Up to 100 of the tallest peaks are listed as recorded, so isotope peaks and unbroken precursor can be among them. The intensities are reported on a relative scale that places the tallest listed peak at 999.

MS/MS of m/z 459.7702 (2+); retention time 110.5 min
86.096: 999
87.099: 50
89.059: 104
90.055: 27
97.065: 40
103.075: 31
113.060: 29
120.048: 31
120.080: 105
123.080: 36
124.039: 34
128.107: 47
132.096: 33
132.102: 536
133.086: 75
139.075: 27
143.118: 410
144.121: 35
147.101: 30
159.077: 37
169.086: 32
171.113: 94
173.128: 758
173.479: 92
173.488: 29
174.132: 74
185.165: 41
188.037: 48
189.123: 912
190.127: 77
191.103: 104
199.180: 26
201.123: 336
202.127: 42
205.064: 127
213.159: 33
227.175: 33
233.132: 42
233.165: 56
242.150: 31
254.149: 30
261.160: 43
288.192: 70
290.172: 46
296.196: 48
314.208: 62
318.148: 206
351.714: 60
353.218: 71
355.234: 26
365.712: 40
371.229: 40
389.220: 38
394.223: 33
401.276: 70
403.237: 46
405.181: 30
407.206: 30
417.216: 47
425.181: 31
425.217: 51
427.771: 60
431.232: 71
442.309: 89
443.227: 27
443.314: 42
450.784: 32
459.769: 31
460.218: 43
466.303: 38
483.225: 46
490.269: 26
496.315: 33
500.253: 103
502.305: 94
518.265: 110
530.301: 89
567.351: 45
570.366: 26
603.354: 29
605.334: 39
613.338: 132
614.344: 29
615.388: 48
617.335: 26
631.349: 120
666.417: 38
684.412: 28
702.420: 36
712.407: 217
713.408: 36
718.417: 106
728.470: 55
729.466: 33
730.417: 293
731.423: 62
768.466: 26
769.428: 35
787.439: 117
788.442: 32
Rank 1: SILGM[Oxidation]LVGL - high, 99%
Mods: oxidation on M5 | Molecular formula: C41H75N9O12S | Calculated monoisotopic mass: 917.5256 Da | Precursor error: +0.3 ppm | Matched intensity: 70% | Cleavages seen: 7 of 8 | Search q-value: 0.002 | Precursor neutral mass: 917.526 Da | Order taken from the database: S1-I2
Fragment annotation:
- 86.096: immonium L/I
- 87.099: immonium L/I isotope
- 132.102: y1
- 171.113: y2-H2O
- 173.128: a2
- 174.132: a2 isotope
- 185.165: internal LV-CO
- 189.123: y2
- 190.127: y2 isotope
- 199.180: internal IL-CO
- 201.123: b2
- 202.127: b2 isotope
- 205.064: internal GM[Oxidation]
- 213.159: internal LV
- 227.175: internal IL
- 288.192: y3
- 296.196: b3-H2O
- 314.208: b3
- 318.148: internal LGM[Oxidation]
- 353.218: b4-H2O
- 371.229: b4
- 401.276: y4
- 417.216: internal GM[Oxidation]LV
- 427.771: p-CH4SO²⁺
- 431.232: internal ILGM[Oxidation]
- 459.769: p²⁺
- 490.269: a5
- 500.253: b5-H2O
- 518.265: b5
- 567.351: b6-CH4SO
- 603.354: a6
- 605.334: y6
- 613.338: b6-H2O
- 614.344: b6-H2O isotope
- 631.349: b6
- 666.417: b7-CH4SO
- 702.420: a7
- 712.407: b7-H2O
- 713.408: b7-H2O isotope
- 718.417: y7
- 730.417: b7
- 731.423: b7 isotope
- 769.428: b8-H2O
- 787.439: b8
- 788.442: b8 isotope

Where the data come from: Species: Homo sapiens. Sample conditions: run type: fraction series; strain: SK-N-MC expressing HLA-A*02:01; material: cells; health: Ewing sarcoma; treatment: interferon gamma; dose: 100 IU/mL; time: 24 h; extract: HLA class I peptides (bb7.2 immunoprecipitation); fraction: 6. Proteolytic digestion was not part of the sample preparation. Setup: Orbitrap Fusion, HCD.